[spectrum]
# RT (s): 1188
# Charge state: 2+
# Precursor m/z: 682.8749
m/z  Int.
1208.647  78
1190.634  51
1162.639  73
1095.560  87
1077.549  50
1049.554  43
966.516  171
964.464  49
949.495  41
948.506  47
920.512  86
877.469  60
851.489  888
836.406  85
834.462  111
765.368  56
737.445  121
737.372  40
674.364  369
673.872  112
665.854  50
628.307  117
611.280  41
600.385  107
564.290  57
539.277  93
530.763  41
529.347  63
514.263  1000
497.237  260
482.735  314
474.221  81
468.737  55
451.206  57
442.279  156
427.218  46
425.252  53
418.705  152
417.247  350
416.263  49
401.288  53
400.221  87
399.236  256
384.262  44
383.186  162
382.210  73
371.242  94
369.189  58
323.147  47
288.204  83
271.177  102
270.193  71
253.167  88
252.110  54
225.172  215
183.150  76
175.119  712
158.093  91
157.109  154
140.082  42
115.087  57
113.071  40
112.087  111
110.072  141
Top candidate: RLEN(deam)NHAQLLR
Conf.: 99%
Modifications: deamidation on N4 | Formula: C57H97N21O18 | Theoretical neutral mass: 1363.7320 Da | Precursor error: +2.3 ppm | Organism: Homo sapiens | Measured neutral mass: 1363.735 Da | Order taken from the database: none
Interpreted peaks: 175.119 (y1), 288.204 (y2), 401.288 (y3), 529.347 (y4), 600.385 (y5), 737.445 (y6), 851.489 (y7), 966.516 (y8), 1095.560 (y9), 1208.647 (y10), 270.193 (b2), 399.236 (b3), 514.263 (b4), 628.307 (b5), 765.368 (b6), 383.186 (b6^2+), 836.406 (b7), 418.705 (b7^2+), 964.464 (b8), 482.735 (b8^2+), 1077.549 (b9), 539.277 (b9^2+), 1190.634 (b10), 157.109 (y1-H2O), 158.093 (y1-NH3), 271.177 (y2-NH3), 384.262 (y3-NH3), 834.462 (y7-NH3), 949.495 (y8-NH3), 253.167 (b2-NH3), 382.210 (b3-NH3), 497.237 (b4-NH3), 611.280 (b5-NH3), 474.221 (b8-NH3^2+), 530.763 (b9-NH3^2+), 371.242 (a3), 737.372 (a6), 1049.554 (a9), 1162.639 (a10), 673.872 (precursor-H2O^2+), 674.364 (precursor-NH3^2+), 252.110 (int NH), 323.147 (int NHA), 451.206 (int NHAQ), 110.072 (H immonium), 112.087 (R-NH3 immonium)

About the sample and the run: Sample source (organism): Homo sapiens. Conditions of this sample: clinical group: histologically normal; time: adult; material: platelets; extract: basic reversed-phase peptide fractionation; method: basic reversed-phase fractionation, LTQ Orbitrap Velos; fraction: 01. Proteins were subjected to digestion with trypsin. The peptide ions were fragmented by HCD.